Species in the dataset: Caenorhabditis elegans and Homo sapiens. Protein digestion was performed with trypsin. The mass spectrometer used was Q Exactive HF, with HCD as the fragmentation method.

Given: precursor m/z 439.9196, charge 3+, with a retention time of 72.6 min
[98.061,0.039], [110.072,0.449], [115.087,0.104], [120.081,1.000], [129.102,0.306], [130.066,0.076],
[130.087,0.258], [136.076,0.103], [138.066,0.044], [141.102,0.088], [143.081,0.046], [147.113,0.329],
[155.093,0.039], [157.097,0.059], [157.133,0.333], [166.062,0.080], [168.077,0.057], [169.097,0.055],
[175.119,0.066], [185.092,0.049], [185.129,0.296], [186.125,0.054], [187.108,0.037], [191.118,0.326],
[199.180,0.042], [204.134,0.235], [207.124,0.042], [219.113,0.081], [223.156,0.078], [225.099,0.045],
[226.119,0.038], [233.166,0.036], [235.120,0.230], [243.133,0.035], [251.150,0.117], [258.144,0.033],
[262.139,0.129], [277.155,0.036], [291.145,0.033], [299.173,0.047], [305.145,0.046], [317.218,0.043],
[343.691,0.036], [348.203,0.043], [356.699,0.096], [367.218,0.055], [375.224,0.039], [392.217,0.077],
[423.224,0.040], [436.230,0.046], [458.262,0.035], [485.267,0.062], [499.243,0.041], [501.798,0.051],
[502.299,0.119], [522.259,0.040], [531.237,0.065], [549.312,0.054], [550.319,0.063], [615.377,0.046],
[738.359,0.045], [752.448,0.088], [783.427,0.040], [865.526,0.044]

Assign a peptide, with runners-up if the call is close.
FAPHLHINAIGK
Conf.: confident

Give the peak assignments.
147.11 [y1]; 204.13 [y2]; 317.22 [y3]; 502.30 [y5]; 615.38 [y6]; 752.45 [y7]; 865.53 [y8]; 501.80 [y9 2+]; 550.32 [y10 2+]; 367.22 [y10 3+]; 219.11 [b2]; 129.10 [y1-H2O]; 130.09 [y1-NH3]; 186.13 [y2-H2O]; 187.11 [y2-NH3]; 485.27 [y5-NH3]; 191.12 [a2]; 141.10 [internal AP-CO]; 157.13 [internal AI-CO]; 169.10 [internal AP]; 185.13 [internal AI]; 207.12 [internal PH-CO]; 223.16 [internal HL-CO]; 235.12 [internal PH]; 251.15 [internal HL]; 299.17 [internal INA]; 348.20 [internal PHL]; 436.23 [internal HINA]; 110.07 [imm(H)]; 120.08 [imm(F)]